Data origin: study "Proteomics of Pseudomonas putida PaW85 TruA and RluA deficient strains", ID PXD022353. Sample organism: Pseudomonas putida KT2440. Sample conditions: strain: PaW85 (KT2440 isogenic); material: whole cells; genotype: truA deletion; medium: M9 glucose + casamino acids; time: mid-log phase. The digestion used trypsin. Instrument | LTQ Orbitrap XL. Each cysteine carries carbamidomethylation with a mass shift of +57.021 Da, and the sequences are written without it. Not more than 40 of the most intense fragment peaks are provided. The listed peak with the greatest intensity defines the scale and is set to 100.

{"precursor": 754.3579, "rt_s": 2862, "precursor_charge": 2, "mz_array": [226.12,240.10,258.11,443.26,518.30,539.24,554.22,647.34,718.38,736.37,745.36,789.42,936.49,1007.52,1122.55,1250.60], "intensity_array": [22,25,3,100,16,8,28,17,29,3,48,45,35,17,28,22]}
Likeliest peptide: EQQDAFAAESQRK (prob. 0.99)
Protein's organism: Pseudomonas putida
Order taken from the database: E1-Q2, S10-K13
Interpreted peaks: 240.10: b2-18, 258.11: b2, 518.30: y4, 554.22: b5-18, 647.34: y5, 718.38: y6, 745.36: precursor-18(2+), 789.42: y7, 936.49: y8, 1007.52: y9, 1122.55: y10, 1250.60: y11